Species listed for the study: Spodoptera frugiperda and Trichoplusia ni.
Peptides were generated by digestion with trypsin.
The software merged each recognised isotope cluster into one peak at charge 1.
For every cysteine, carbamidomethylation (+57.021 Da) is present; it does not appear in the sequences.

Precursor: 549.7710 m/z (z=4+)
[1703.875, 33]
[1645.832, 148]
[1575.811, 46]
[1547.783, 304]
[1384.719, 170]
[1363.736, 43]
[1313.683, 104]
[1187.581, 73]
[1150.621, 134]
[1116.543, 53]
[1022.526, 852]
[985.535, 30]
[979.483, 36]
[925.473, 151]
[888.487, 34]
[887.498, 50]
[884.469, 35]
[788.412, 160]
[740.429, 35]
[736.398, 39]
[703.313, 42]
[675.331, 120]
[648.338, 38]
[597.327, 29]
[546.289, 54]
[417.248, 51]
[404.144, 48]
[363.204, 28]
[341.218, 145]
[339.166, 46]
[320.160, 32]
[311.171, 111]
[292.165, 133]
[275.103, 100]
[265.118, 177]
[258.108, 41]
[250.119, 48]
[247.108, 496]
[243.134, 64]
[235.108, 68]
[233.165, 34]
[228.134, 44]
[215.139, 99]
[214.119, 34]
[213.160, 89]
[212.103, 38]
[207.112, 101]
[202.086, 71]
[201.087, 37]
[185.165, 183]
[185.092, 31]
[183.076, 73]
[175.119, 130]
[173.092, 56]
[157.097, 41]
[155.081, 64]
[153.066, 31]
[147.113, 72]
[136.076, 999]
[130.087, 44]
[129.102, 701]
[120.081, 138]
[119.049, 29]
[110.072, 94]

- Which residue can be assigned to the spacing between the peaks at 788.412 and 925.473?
  The interval measures 137.061 and matches histidine (H), residue mass 137.059.

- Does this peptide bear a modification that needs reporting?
  The answer is no.

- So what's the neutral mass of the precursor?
  M = (m/z − 1.00728) × 4 = 2195.055 Da.

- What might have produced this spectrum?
  #1 EYEAGVYAYKPHIEELER 0.99

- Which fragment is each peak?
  [(110.072, "H immonium"), (129.102, "GV-CO internal"), (136.076, "Y immonium"), (157.097, "GV internal"), (173.092, "EA-CO internal"), (175.119, "y1"), (183.076, "EA-H2O internal"), (201.087, "EA internal"), (207.112, "YA-CO internal"), (215.139, "IE-CO internal"), (228.134, "AGV internal"), (235.108, "YA internal"), (243.134, "IE internal"), (258.108, "EAG internal"), (265.118, "a2"), (275.103, "b2-H2O"), (292.165, "YK internal"), (320.160, "GVY internal"), (363.204, "AYK internal"), (404.144, "b3-H2O"), (417.248, "y3"), (546.289, "y4"), (648.338, "y10-H2O²⁺"), (675.331, "y5"), (788.412, "y6"), (925.473, "y7"), (1022.526, "y8"), (1150.621, "y9"), (1313.683, "y10"), (1384.719, "y11"), (1547.783, "y12"), (1703.875, "y14")]

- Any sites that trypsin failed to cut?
  It has none.

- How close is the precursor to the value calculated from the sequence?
  A theoretical m/z of 549.7707 puts the error at +0.6 ppm.

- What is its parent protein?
  Alpha-actinin, sarcomeric (LOC118267392, A0A9R0EW27, Spodoptera frugiperda), residues 711 to 728; the same sequence is also encoded elsewhere (other genes: 2).